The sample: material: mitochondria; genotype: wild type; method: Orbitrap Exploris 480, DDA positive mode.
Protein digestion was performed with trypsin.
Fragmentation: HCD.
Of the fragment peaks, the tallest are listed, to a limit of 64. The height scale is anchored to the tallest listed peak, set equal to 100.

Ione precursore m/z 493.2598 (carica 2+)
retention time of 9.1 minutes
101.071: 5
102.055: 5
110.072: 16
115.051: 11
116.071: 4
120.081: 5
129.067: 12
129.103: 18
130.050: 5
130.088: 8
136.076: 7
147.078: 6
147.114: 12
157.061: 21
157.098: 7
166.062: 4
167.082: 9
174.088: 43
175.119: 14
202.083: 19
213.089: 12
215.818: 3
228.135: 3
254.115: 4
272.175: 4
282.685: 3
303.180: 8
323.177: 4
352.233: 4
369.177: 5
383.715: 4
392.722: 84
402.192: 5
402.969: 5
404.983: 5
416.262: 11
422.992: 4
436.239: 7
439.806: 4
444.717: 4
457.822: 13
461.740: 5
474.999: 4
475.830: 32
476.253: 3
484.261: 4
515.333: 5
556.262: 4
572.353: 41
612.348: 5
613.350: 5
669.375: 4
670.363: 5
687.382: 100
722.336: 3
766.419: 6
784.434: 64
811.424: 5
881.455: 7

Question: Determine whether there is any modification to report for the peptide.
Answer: Modified: yes (deamidation on N4).

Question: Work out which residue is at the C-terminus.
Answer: Arginine, symbol R.

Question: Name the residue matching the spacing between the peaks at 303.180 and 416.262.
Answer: Gap 113.082: leucine or isoleucine (L/I), residue mass 113.084.

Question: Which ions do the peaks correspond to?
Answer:
- 101.071: Imm-Q
- 129.103: int. GV-CO
- 157.098: int. GV
- 174.088: a2
- 175.119: y1
- 202.083: b2
- 213.089: int. PN(+0.98)
- 303.180: y2
- 369.177: int. PN(+0.98)GV
- 392.722: y7²⁺
- 416.262: y3
- 436.239: y8²⁺
- 515.333: y4
- 572.353: y5
- 670.363: y6-NH3
- 687.382: y6
- 784.434: y7

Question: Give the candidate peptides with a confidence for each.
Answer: NSPN(+0.98)GVIQR (confidence 99%)

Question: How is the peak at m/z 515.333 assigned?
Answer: The peak at m/z 515.333 is the ion y4, which here means the last 4 residues (VIQR), charge 1+.

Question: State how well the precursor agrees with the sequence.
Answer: Expected m/z 493.2567; deviation +6.3 ppm.

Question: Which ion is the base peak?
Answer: Peak at m/z 687.382, assigned y6: the last 6 residues (NGVIQR), charge 1+.